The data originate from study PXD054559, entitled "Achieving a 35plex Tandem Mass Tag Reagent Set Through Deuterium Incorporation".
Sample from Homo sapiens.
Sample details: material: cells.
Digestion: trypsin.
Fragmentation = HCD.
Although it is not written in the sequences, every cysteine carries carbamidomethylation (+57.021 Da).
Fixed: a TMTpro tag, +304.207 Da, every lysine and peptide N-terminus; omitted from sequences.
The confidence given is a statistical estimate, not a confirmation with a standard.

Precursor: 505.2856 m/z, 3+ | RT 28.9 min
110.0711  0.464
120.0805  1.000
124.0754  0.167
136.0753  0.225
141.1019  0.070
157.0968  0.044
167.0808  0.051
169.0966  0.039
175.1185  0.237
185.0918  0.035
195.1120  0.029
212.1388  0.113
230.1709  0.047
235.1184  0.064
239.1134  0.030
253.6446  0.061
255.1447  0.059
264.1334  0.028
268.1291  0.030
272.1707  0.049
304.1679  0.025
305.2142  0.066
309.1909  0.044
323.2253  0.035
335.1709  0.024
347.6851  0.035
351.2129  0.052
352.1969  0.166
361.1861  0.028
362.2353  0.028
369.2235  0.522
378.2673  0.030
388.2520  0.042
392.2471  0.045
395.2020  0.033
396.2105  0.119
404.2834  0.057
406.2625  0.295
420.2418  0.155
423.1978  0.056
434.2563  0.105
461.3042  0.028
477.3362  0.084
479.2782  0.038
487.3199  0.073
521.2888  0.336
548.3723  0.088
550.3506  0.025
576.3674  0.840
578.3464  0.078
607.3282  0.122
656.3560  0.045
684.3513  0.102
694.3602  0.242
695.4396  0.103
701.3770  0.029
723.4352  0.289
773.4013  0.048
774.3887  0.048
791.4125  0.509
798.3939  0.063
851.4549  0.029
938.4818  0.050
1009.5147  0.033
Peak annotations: y1 = 175.1185, y2 = 272.1707, y3 = 369.2235, y4++ = 253.6446, y5 = 607.3282, y5++ = 304.1679, y6 = 694.3602, y6++ = 347.6851, y7 = 791.4125, y7++ = 396.2105, y8 = 938.4818, y9 = 1009.5147, b1 = 406.2625, b3 = 576.3674, b4 = 723.4352, y2-NH3 = 255.1447, y3-H2O = 351.2129, y3-NH3 = 352.1969, y7-H2O = 773.4013, y7-NH3 = 774.3887, b2-H2O = 487.3199, a1 = 378.2673, a2 = 477.3362, a3 = 548.3723, a4 = 695.4396, int. PS-CO = 157.0968, int. PS-H2O = 167.0808, int. PS = 185.0918, int. PP = 195.1120, int. HP = 235.1184, int. TH = 239.1134, int. PSTH = 423.1978, imm(H) = 110.0711, imm(F) = 120.0805, whole tag = 305.2142
Peptide call: TVAFPSTHPPR
Confidence: 0.99
Mods: only the fixed ones
Precursor mass error: -1.6 ppm
Observed mass: 1512.835 Da
Order taken from the database: none